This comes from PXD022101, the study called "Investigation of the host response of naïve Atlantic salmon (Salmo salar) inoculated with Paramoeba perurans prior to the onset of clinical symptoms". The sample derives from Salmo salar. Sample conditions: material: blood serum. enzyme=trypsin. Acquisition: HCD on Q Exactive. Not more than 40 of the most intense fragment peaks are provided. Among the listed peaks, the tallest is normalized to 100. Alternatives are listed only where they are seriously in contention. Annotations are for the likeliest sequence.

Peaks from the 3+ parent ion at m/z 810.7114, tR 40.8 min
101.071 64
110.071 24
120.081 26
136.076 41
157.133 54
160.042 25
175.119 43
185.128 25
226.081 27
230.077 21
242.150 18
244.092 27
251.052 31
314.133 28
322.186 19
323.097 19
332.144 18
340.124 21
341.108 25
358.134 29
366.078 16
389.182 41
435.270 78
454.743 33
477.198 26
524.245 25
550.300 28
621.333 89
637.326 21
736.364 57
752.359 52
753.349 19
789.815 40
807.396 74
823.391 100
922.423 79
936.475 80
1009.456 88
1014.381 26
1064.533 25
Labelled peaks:
101.07: imm(Q)
110.07: imm(H)
120.08: imm(F)
157.13: a2
175.12: y1
185.13: b2
230.08: int(ND)
242.15: int(LQ)
244.09: int(DQ)
322.19: y2
340.12: int(SDH)
358.13: int(QND)
435.27: y3
524.25: b5
550.30: y4
621.33: y5
637.33: b6
736.36: y6
752.36: b7
807.40: y7
823.39: b8
922.42: y8
936.48: b9
1009.46: y9
1064.53: b10
Match: ALSDHLDALQNDQSDADADLFR [99%]
Molecular formula: C101H156N30O40 | Mass error: +1.2 ppm | Explained intensity: 74% | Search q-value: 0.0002 | Protein's organism: Salmo salar | Measured neutral mass: 2429.112 Da | Order not fixed by the main ion series: A1-L2, S3-H5, N11-Q13